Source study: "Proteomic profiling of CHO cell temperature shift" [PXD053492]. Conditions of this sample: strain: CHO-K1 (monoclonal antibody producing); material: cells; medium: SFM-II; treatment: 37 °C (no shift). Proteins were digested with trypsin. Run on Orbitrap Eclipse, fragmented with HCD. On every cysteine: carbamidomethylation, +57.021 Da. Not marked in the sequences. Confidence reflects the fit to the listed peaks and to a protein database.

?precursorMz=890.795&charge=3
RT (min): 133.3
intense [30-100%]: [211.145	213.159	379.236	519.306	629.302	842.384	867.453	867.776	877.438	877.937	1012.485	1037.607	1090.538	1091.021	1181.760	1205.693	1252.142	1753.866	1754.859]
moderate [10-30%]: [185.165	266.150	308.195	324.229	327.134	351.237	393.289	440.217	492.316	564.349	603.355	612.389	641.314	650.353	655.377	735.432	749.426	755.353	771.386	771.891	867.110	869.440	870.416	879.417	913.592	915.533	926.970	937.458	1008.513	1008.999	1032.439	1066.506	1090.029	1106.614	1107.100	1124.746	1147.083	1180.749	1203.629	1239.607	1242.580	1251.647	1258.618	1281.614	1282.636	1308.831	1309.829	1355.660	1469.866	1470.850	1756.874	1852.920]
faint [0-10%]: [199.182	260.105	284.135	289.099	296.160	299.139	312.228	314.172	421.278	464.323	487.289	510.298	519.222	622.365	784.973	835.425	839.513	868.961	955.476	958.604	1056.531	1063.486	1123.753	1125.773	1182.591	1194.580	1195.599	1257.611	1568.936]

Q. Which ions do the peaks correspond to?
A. b3 at 266.150 | internal PPL at 308.195 | internal PLI at 324.229 | a4 at 351.237 | b4 at 379.236 | internal PPLI at 421.278 | internal IYY at 440.217 | a5 at 464.323 | internal PLIY at 487.289 | b5 at 492.316 | y4 at 564.349 | y10++ at 641.314 | internal PLIYY at 650.353 | b6 at 655.377 | y12++ at 771.386 | y12++ isotope at 771.891 | y21+++ at 867.110 | b15++ at 867.453 | y14++ at 877.438 | y14++ isotope at 877.937 | y15++ at 926.970 | y7 at 937.458 | y16++ at 1008.513 | y8 at 1066.506 | y17++ at 1090.029 | y17++ isotope at 1090.538 | y9 at 1194.580 | b21-H2O++ at 1239.607 | y20++ at 1251.647 | y10 at 1281.614 | y14 at 1753.866 | y14 isotope at 1754.859 | y15 at 1852.920

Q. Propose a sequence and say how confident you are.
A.
1. APPLIYYVPDFISKEEEDYLLR | 0.99